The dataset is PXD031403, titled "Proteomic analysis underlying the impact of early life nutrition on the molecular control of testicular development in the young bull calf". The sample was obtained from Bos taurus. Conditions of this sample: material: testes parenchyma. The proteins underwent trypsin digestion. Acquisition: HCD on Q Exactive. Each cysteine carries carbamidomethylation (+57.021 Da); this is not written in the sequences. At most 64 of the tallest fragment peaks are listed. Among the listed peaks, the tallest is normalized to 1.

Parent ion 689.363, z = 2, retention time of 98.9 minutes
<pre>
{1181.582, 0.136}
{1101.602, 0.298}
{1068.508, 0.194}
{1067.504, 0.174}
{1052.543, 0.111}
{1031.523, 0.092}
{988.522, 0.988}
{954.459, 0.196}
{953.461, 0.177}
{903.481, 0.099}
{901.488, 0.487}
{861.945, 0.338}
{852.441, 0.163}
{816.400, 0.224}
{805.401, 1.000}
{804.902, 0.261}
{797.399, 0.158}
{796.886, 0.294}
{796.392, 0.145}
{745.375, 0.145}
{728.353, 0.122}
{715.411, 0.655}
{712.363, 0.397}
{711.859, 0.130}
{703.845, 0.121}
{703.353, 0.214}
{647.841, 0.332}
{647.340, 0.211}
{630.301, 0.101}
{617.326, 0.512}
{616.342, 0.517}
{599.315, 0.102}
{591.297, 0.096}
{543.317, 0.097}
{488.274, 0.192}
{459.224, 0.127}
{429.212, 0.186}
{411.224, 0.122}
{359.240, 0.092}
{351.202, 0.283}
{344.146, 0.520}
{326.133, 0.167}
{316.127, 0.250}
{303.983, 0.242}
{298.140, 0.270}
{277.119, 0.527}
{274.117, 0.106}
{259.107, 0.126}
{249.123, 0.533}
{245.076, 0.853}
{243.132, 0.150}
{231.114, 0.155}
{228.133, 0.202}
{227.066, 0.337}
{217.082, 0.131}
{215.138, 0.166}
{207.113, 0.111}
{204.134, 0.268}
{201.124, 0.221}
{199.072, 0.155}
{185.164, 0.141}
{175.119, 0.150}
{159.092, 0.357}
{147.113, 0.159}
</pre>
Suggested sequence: EFISWVQEALR [near certain, 99%]
Modifications: none | Matched intensity: 30% | Bond coverage: 7 of 10 | Species: Bos taurus | Neutral mass: 1376.711 Da | Residues whose order the peaks leave open: E1-F2, Q7-E8, A9-L10
Identified fragments: 988.522 -> y(8) | 715.411 -> y(6) | 249.123 -> a(2) | 277.119 -> b(2) | 616.342 -> y(5) | 901.488 -> y(7) | 159.092 -> imm. W | 1101.602 -> y(9) | 175.119 -> y(1) | 459.224 -> b(4)-H2O | 259.107 -> b(2)-H2O | 599.315 -> y(5)-NH3 | 359.240 -> y(3)
Likely also present: EDVIWELLNHAQEHFGK, charge 3, m/z 689.01; its peaks: 147.113 -> y(1) | 204.134 -> y(2) | 245.076 -> b(2) | 344.146 -> b(3) | 351.202 -> y(3) | 816.400 -> y(7) | 953.461 -> y(8) | 1067.504 -> y(9)